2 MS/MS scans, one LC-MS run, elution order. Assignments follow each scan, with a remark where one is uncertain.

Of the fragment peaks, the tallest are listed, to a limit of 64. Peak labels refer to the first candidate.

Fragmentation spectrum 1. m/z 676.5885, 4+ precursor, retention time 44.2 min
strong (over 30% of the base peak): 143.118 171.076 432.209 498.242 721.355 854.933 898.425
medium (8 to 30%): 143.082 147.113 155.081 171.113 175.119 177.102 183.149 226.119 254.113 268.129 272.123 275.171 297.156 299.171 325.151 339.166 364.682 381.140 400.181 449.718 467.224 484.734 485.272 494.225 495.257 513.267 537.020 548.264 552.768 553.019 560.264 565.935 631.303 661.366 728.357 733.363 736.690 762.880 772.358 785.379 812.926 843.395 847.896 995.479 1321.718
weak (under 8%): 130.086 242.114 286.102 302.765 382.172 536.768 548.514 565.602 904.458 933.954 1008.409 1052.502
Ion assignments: 147.113 y1 +K; 432.209 y4 +P(+15.99)GD; 560.264 y6 +GA; 631.303 y7 +A; 728.357 y8 +P; 364.682 y8²⁺; 785.379 y9 +G; 898.425 y10 +P(+15.99); 449.718 y10²⁺; 995.479 y11 +P; 498.242 y11²⁺; 1052.502 y12 +G; 721.355 b16²⁺; 854.933 b19²⁺ +PIG; 130.086 y1-NH3; 272.123 y6-NH3²⁺; 548.264 b12-H2O²⁺; 143.082 internal-P(+15.99)G-CO; 143.118 internal-GL-CO; 155.081 internal-GP; 171.076 internal-P(+15.99)G; 171.113 internal-GL; 226.119 internal-GPA; 242.114 internal-GAP(+15.99); 268.129 internal-GPP(+15.99); 286.102 internal-P(+15.99)GD; 297.156 internal-PAGA; 299.171 internal-P(+15.99)GK; 325.151 internal-GPP(+15.99)G; 339.166 internal-P(+15.99)GPA; 467.224 internal-P(+15.99)GPAGA
Interpretation: GADGSP(+15.99)GKDGVRGLTGPIGPP(+15.99)GPAGAP(+15.99)GDK
Confidence: long shot, 30%
Could also be: none found

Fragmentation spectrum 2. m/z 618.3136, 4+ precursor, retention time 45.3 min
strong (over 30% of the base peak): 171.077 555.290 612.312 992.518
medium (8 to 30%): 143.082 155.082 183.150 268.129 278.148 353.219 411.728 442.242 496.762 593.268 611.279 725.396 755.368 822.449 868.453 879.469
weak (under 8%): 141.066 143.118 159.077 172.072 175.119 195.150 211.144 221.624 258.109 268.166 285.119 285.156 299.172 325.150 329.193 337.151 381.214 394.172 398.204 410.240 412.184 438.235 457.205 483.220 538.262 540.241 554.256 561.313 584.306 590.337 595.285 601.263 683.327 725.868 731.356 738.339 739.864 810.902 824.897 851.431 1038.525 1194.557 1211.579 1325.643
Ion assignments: 175.119 y1 +R; 329.193 y3 +GP; 442.242 y4 +P(+15.99); 221.624 y4²⁺; 555.290 y5 +P(+15.99); 278.148 y5²⁺; 612.312 y6 +G; 725.396 y7 +I; 822.449 y8 +P; 411.728 y8²⁺; 879.469 y9 +G; 992.518 y10 +P(+15.99); 496.762 y10²⁺; 155.082 b2 +GP; 268.129 b3 +P(+15.99); 325.150 b4 +G; 412.184 b5 +S; 483.220 b6 +A; 540.241 b7 +G; 611.279 b8 +A; 683.327 b16²⁺; 739.864 b17²⁺ +L; 824.897 b19²⁺ +P(+15.99)G; 538.262 y5-NH3; 595.285 y6-NH3; 394.172 b5-H2O; 593.268 b8-H2O; 731.356 b17-NH3²⁺; 141.066 internal-SA-H2O; 143.082 internal-P(+15.99)G-CO; 159.077 internal-SA; 171.077 internal-P(+15.99)G; 172.072 internal-NG; 183.150 internal-PI-CO; 211.144 internal-PI; 258.109 internal-P(+15.99)GS; 268.166 internal-GPI; 285.156 internal-GLN; 299.172 internal-P(+15.99)GK; 381.214 internal-LP(+15.99)GP; 398.204 internal-NGLP(+15.99); 438.235 internal-P(+15.99)GPIG; 457.205 internal-P(+15.99)GSAGA; 584.306 internal-P(+15.99)GKDGL
Interpretation: GPP(+15.99)GSAGAP(+15.99)GKDGLNGLP(+15.99)GPIGP(+15.99)P(+15.99)GPR
Confidence: likely, 70%
Could also be: none found

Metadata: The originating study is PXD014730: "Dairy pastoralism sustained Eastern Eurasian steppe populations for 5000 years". The sample comes from Homo sapiens. Ancient dental calculus from individuals at archaeological sites in the Eastern Eurasian steppe was analysed by shotgun proteomics to detect dietary milk proteins. The aim was to date the onset of ruminant and horse dairying across about 5000 years. Protease: trypsin. Analysis was carried out on Q Exactive.